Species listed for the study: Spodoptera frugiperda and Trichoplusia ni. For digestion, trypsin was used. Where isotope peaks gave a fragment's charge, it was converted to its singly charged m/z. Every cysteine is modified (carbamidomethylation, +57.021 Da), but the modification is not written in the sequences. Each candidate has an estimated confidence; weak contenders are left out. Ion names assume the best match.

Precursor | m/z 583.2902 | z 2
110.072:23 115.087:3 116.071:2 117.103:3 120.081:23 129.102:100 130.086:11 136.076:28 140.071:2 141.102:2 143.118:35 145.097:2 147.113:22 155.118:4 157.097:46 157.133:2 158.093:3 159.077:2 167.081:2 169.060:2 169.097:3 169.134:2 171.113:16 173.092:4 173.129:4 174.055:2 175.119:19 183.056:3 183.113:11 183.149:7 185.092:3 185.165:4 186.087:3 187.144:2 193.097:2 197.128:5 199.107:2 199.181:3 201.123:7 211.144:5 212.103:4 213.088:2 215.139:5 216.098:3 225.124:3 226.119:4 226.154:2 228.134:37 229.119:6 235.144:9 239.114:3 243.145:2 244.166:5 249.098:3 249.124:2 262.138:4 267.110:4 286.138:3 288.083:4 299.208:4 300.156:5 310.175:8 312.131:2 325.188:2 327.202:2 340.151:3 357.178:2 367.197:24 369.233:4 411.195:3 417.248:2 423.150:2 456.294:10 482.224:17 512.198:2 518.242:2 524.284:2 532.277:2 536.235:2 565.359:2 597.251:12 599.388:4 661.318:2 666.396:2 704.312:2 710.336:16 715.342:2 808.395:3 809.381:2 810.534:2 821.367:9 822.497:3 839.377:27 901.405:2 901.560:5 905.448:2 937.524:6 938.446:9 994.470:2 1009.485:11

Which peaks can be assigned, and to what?
- y1, 147.113
- y2, 310.175
- y3, 367.197
- y4, 482.224
- y5, 597.251
- y6, 710.336
- y7, 839.377
- y8, 938.446
- y9, 1009.485
- b2, 157.097
- b3, 228.134
- b4, 327.202
- y1-17, 130.086
- y7-18, 821.367
- a2, 129.102
- a4, 299.208
- int VA-28, 143.118
- int VA, 171.113
- int VE-28, 201.123
- int VE, 229.119
- int DDG, 288.083
- int AVE, 300.156
- immonium Y, 136.076

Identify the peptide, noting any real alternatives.
GVAVELDDGYK (prob. 0.99)

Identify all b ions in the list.
b2, b3 and b4.

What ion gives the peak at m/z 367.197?
For m/z 367.197, the assignment is y3: the last 3 residues (GYK), charge 1+.

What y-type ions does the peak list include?
y1, y2, y3, y4, y5, y6, y7, y8 and y9.

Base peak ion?
The peak at m/z 129.102 comes from a2, that is, the first 2 residues (GV), charge 1+, minus CO.